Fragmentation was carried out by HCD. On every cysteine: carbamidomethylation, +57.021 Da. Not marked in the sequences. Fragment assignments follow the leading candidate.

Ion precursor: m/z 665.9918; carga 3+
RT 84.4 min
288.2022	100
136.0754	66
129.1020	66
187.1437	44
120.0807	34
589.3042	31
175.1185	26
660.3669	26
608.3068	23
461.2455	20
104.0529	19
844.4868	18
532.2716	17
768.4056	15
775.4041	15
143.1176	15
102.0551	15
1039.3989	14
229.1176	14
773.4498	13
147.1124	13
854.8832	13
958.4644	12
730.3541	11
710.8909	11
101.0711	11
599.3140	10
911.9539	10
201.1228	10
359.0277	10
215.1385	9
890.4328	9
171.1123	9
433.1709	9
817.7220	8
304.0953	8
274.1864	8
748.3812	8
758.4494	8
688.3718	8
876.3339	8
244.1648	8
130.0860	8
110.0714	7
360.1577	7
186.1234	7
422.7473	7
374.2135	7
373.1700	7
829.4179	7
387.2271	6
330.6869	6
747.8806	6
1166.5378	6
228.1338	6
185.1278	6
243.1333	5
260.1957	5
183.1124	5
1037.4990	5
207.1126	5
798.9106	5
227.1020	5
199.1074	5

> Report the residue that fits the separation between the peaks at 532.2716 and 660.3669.
Peak-to-peak difference 128.0953; matches lysine (K), residue mass 128.0950.

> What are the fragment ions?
[(175.1185, "y1"), (288.2022, "y2"), (532.2716, "y4"), (660.3669, "y5"), (330.6869, "y5++"), (773.4498, "y6"), (387.2271, "y6++"), (844.4868, "y7"), (422.7473, "y7++"), (710.8909, "y12++"), (768.4056, "y13++"), (876.3339, "b8"), (1039.3989, "b9"), (854.8832, "b15++"), (373.1700, "int. KED"), (101.0711, "immonium Q"), (102.0551, "immonium E"), (136.0754, "immonium Y")]

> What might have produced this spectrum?
[-17.0265]-QDAYDGKDYIALKEDLR - very high, 99%